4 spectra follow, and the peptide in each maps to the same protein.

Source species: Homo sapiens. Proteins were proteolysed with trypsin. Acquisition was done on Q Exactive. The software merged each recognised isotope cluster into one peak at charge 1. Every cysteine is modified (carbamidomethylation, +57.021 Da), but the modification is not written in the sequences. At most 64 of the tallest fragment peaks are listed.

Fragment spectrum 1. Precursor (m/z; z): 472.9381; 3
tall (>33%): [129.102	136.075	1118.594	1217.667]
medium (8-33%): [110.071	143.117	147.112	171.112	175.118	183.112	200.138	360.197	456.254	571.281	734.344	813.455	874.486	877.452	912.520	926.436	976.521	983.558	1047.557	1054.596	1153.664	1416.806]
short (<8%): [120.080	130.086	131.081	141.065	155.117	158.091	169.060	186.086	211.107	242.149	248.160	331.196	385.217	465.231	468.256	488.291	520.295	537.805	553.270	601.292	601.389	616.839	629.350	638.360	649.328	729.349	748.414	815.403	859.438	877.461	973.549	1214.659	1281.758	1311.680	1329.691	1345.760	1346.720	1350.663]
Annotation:
y10 1118.594
y11 1217.667
y11-CH4SO 1153.664
y10-CH4SO 1054.596
y9 1047.557
b2-NH3 183.112
b2 200.138
y8 976.521
y9-CH4SO 983.558
y7 877.452
y1 175.118
y7-CH4SO 813.455
b9-H2O(2+) 456.254
y8-CH4SO 912.520
y3 360.197
y12 1345.760
internal VAA 242.149
y4 488.291
y12-CH4SO 1281.758
y7-H2O 859.438
y1-NH3 158.091
b10-H2O(2+) 520.295
y6 748.414
Candidates:
#1 AKVAAVEM[Oxidation]LKGQR: almost certain

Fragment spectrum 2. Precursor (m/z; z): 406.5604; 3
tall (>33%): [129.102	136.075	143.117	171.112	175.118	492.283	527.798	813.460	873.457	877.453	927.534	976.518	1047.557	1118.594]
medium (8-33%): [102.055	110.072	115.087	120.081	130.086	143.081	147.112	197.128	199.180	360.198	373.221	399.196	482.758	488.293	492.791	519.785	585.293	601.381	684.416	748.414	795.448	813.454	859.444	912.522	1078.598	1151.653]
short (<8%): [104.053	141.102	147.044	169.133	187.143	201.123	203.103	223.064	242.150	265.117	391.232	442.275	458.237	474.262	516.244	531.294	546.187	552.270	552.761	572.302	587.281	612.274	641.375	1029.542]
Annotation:
a2 143.117
y9 1047.557
y10 1118.594
b2 171.112
y7 877.453
y8 976.518
y1 175.118
y8-CH4SO 912.522
y3 360.198
y7-H2O 859.444
y5 601.381
y7-CH4SO 813.454
y6 748.414
y4 488.293
y6-CH4SO 684.416
internal AA-CO 115.087
internal AA 143.081
E immonium 102.055
b3 242.150
M immonium 104.053
y9-H2O 1029.542
Candidates:
#1 VAAVEM[Oxidation]LKGQR: almost certain

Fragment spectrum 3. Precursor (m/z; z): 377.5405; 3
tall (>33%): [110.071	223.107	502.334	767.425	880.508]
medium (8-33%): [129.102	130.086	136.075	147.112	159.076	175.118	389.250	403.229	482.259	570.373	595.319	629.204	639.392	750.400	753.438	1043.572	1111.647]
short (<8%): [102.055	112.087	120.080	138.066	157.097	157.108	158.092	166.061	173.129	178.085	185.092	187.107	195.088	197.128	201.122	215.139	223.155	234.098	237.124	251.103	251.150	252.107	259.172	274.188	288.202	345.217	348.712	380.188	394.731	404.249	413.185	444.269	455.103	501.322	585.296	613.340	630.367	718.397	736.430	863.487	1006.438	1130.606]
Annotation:
y7 880.508
y6 767.425
a2 223.107
H immonium 110.071
y1 175.118
Y immonium 136.075
y8 1043.572
y6-NH3 750.400
y5-NH3 613.340
p 1130.606
R-NH3 immonium 112.087
y7-NH3 863.487
E immonium 102.055
b2 251.103
y4 501.322
y5 630.367
y1-NH3 158.092
internal IH-CO 223.155
internal IH 251.150
y1-H2O 157.108
Candidates:
#1 SYIHEVARR: almost certain

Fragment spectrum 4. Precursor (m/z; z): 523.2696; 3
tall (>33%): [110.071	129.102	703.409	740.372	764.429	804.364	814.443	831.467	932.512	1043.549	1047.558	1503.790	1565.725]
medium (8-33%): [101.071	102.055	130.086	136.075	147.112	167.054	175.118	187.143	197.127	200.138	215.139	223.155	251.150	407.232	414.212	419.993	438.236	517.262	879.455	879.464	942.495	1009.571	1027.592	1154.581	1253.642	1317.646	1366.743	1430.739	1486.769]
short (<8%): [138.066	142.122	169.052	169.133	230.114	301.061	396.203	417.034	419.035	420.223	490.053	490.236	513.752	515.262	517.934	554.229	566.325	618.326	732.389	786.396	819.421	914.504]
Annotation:
y6 764.429
H immonium 110.071
y1-H2O 129.102
b6 804.364
b6-CH4SO 740.372
y1 147.112
a2 223.155
y10 1317.646
b2 251.150
y1-NH3 130.086
y10-CH4SO 1253.642
Q immonium 101.071
Y immonium 136.075
y11 1430.739
b3 414.212
y9 1154.581
y7 879.455
y3 438.236
p-H2O(3+) 517.262
internal YKM[Oxidation]D 554.229
internal PTKQY 618.326
y4 566.325
y3-H2O 420.223
b3-H2O 396.203
y8(2+) 513.752
Candidates:
#1 HLYKM[Oxidation]DPTKQYK: almost certain

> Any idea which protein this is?
Unconventional myosin-Id (MYO1D, O94832).

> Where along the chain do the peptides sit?
SYIHEVARR (738-746), AKVAAVEMLKGQR (802-814), VAAVEMLKGQR (804-814), HLYKMDPTKQYK (883-894).

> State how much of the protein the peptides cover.
covered=34; length=1006 residues; coverage=3%